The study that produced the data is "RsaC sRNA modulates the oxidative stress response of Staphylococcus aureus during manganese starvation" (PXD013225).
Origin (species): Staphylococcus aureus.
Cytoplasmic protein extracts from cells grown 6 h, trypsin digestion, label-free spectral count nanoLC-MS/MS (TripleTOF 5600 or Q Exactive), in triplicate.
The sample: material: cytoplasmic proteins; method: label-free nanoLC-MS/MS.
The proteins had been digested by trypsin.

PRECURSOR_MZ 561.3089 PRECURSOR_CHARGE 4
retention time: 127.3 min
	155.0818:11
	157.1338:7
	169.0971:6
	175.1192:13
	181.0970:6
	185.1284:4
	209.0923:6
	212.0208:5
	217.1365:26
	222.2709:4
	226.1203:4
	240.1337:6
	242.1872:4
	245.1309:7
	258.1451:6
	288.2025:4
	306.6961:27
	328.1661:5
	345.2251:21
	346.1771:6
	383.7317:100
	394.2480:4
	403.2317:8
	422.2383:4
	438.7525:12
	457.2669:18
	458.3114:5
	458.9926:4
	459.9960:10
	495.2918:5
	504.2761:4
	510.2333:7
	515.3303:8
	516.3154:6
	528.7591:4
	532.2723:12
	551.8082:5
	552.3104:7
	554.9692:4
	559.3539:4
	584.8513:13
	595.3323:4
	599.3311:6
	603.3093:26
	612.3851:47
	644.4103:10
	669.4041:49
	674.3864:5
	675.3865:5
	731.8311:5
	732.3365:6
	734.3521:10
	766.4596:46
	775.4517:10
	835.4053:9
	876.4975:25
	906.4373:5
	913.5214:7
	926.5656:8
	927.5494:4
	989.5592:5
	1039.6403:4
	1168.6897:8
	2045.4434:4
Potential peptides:
#1 KILKDSGLAIEPAATMAEGAQK	strong
Calculated mass: 2241.2039 Da
Error: +1.2 ppm
Matched intensity: 16%
From protein: Succinate--CoA ligase [ADP-forming] subunit beta (sucC, P66871)
Protein's organism: Staphylococcus aureus
Assigned peaks:
403.2317: y4
532.2723: y5
603.3093: y6
734.3521: y7
835.4053: y8
906.4373: y9
242.1872: b2
926.5656: b9
1039.6403: b10
1168.6897: b11
584.8513: b11²⁺
258.1451: y2-NH3
528.7591: y11-H2O²⁺